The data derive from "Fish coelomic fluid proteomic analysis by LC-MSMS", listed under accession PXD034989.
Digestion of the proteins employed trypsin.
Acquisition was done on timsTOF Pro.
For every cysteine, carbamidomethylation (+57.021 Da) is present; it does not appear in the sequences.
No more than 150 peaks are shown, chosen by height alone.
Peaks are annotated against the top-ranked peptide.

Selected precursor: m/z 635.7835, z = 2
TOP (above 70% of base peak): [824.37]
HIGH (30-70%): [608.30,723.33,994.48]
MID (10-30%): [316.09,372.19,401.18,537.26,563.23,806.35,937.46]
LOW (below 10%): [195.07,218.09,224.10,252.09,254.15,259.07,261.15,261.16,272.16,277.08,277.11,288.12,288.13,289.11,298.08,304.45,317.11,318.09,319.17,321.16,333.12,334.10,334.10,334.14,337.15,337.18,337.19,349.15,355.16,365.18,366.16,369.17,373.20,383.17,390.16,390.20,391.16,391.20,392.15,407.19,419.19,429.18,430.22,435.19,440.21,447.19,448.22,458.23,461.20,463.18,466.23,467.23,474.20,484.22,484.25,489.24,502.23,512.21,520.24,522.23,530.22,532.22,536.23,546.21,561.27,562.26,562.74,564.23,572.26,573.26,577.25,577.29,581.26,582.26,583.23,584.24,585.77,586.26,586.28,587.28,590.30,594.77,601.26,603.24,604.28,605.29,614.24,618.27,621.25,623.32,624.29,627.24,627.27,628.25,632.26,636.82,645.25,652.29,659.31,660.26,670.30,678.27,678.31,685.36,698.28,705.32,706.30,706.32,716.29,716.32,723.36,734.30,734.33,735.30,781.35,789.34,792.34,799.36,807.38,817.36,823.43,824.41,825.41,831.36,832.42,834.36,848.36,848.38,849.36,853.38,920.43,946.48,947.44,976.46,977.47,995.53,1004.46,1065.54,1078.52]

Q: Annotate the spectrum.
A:
* 261.15 = y(2) +NK
* 390.20 = y(3) +E
* 537.26 = y(4) +F
* 608.30 = y(5) +A
* 723.33 = y(6) +D
* 824.37 = y(7) +T
* 937.46 = y(8) +I
* 994.48 = y(9) +G
* 277.08 = b(2) +EM[Oxidation]
* 334.10 = b(3) +G
* 447.19 = b(4) +I
* 734.30 = b(7) +TDA
* 372.19 = y(3)-H2O
* 520.24 = y(4)-NH3
* 590.30 = y(5)-H2O
* 705.32 = y(6)-H2O
* 706.30 = y(6)-NH3
* 920.43 = y(8)-NH3
* 976.46 = y(9)-H2O
* 489.24 = y(9)-NH3++
* 562.26 = y(10)-H2O++
* 562.74 = y(10)-NH3++
* 259.07 = b(2)-H2O
* 316.09 = b(3)-H2O
* 429.18 = b(4)-H2O
* 530.22 = b(5)-H2O
* 645.25 = b(6)-H2O
* 670.30 = b(7)-CH4SO
* 716.29 = b(7)-H2O
* 817.36 = b(8)-CH4SO
* 419.19 = a(4)
* 627.27 = precursor-NH3++
* 254.15 = internal-GIT-H2O
* 272.16 = internal-GIT
* 288.12 = internal-TDA
* 334.14 = internal-DAF
* 391.16 = internal-FEN
* 435.19 = internal-TDAF
* 463.18 = internal-DAFE
* 391.20 = y(3) isotope
* 706.32 = y(6)-H2O isotope
* 735.30 = b(7) isotope
* 977.47 = y(9)-H2O isotope

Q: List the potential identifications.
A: EM[Oxidation]GITDAFENK (prob. 99%)